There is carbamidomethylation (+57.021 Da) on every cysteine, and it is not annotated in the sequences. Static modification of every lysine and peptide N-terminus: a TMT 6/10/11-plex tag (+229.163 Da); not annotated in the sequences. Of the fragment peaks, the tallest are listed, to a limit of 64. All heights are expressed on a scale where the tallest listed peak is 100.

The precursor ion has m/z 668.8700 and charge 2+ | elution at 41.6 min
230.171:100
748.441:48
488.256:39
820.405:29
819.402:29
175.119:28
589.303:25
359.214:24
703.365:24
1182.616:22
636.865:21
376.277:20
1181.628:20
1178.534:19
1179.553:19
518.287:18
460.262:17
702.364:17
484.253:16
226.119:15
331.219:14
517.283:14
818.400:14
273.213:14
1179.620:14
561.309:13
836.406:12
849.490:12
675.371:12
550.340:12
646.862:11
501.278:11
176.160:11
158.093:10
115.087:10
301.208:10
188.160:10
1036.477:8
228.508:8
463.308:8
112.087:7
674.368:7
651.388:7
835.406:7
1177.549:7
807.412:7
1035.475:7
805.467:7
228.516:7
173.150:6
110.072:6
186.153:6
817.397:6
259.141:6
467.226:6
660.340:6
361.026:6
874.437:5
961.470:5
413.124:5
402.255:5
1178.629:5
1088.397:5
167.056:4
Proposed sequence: EETPTSSK, probability 0.99
PTMs: only the fixed ones
Theoretical neutral mass: 1335.7288 Da
Mass error: -2.5 ppm
Bond coverage: 7 of 7
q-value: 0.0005
Taxon: Saccharomyces cerevisiae
Residues whose order the peaks leave open: none
Fragment ions: 230.171 [cleaved tag]; 331.219 [a1]; 359.214 [b1]; 376.277 [y1]; 460.262 [a2]; 463.308 [y2]; 488.256 [b2]; 550.340 [y3]; 561.309 [a3]; 589.303 [b3]; 651.388 [y4]; 748.441 [y5]; 849.490 [y6]; 874.437 [b6]; 961.470 [b7]

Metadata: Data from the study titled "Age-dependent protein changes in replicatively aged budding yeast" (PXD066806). Biological source: Saccharomyces cerevisiae. Experimental condition: strain: BY4743 (diploid); material: isolated nuclei. The protein sample was treated with trypsin for digestion. MS/MS acquired on Q Exactive.